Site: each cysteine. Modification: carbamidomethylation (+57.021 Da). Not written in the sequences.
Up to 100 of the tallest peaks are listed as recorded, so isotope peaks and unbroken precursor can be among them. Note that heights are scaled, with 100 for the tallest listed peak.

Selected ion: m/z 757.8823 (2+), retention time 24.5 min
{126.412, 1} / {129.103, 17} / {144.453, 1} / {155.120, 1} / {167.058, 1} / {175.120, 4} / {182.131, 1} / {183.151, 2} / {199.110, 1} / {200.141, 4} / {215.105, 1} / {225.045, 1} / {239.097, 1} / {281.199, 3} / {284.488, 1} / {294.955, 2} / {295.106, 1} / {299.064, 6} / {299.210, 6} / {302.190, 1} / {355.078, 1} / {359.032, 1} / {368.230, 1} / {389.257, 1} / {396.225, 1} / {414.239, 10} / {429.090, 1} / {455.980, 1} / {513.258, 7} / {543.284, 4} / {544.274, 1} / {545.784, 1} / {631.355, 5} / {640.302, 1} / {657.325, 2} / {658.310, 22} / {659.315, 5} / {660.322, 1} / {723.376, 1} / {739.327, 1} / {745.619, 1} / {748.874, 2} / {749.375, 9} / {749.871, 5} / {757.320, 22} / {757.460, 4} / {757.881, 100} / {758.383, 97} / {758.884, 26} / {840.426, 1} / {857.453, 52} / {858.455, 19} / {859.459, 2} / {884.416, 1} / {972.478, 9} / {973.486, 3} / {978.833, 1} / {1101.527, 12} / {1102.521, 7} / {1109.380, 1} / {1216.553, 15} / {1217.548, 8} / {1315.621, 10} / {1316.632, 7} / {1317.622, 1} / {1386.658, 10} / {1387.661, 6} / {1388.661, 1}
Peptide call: KAVDEDPENQTLR, confident, 99%
Modifications: none
Elemental formula: C62H103N19O25
Error: +8.4 ppm
Bonds covered: 9 of 12
Protein: Kinesin-associated protein 3 (KIFAP3, Q92845)
Order not fixed by the main ion series: P7-E8, N9-Q10, T11-L12
Ions assigned: 175.12 y1; 182.13 b2-H2O; 200.14 b2; 215.11 int. VD; 281.20 b3-H2O; 299.21 b3; 389.26 y3; 396.23 b4-H2O; 414.24 b4; 543.28 b5; 631.36 y5; 640.30 b6-H2O; 658.31 b6; 659.32 b6 iso1; 660.32 b6 iso2; 748.87 p-H2O++; 749.38 p-NH3++; 749.87 p-NH3++ iso1; 757.88 p++; 758.38 p++ iso1; 758.88 p++ iso2; 840.43 y7-NH3; 857.45 y7; 858.46 y7 iso1; 859.46 y7 iso2; 884.42 b8; 972.48 y8; 973.49 y8 iso1; 1101.53 y9; 1102.52 y9 iso1; 1216.55 y10; 1217.55 y10 iso1; 1315.62 y11; 1316.63 y11 iso1; 1386.66 y12; 1387.66 y12 iso1; 1388.66 y12 iso2

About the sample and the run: The sample was taken from Homo sapiens. enzyme=trypsin. Dissociation method: HCD.